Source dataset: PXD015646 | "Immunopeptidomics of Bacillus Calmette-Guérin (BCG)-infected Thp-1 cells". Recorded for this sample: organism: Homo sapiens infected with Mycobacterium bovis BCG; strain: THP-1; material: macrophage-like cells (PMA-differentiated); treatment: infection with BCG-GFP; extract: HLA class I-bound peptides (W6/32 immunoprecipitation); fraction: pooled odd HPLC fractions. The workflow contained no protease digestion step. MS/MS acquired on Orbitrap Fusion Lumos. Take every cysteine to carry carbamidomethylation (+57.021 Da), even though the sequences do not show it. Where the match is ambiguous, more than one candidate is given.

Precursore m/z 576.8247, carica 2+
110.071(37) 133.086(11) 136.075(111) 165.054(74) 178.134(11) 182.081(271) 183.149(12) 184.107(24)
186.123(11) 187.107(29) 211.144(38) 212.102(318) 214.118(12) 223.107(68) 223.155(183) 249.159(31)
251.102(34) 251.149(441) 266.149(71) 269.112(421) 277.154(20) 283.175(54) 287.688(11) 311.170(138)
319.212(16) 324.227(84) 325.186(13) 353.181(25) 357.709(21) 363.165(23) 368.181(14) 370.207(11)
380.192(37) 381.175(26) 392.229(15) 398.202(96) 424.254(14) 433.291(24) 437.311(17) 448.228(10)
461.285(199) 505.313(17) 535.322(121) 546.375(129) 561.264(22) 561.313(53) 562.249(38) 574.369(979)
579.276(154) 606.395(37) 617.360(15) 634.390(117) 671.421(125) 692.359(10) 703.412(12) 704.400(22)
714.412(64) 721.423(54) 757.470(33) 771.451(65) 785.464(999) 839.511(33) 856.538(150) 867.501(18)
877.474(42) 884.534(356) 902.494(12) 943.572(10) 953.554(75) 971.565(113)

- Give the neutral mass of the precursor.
  1151.635 Da, which is the difference m/z − 1.00728 multiplied by 2.

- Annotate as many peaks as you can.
  182.081 is y1 +Y, 269.112 is y2 +S, 368.181 is y3 +V, 579.276 is y5 +PN, 692.359 is y6 +L, 902.494 is y8 +PL, 251.149 is b2 +HL, 461.285 is b4 +PL, 574.369 is b5 +L, 287.688 is b5^2, 671.421 is b6 +P, 785.464 is b7 +N, 884.534 is b8 +V, 971.565 is b9 +S, 251.102 is y2-H2O, 561.264 is y5-H2O, 562.249 is y5-NH3, 867.501 is b8-NH3, 953.554 is b9-H2O, 223.155 is a2, 433.291 is a4, 546.375 is a5, 757.470 is a7, 856.538 is a8, 943.572 is a9, 183.149 is internal LP-CO, 184.107 is internal PN-CO, 186.123 is internal NV-CO, 187.107 is internal VS, 211.144 is internal LP, 212.102 is internal PN, 214.118 is internal NV, 311.170 is internal PNV, 324.227 is internal LPL, 325.186 is internal LPN, 398.202 is internal PNVS, 424.254 is internal LPNV, 437.311 is internal LPLL, 535.322 is internal PLLPN, 634.390 is internal PLLPNV, 110.071 is H immonium, 136.075 is Y immonium

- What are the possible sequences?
  HLPLLPNVSY
Reliability: 99%
Not ruled out: none close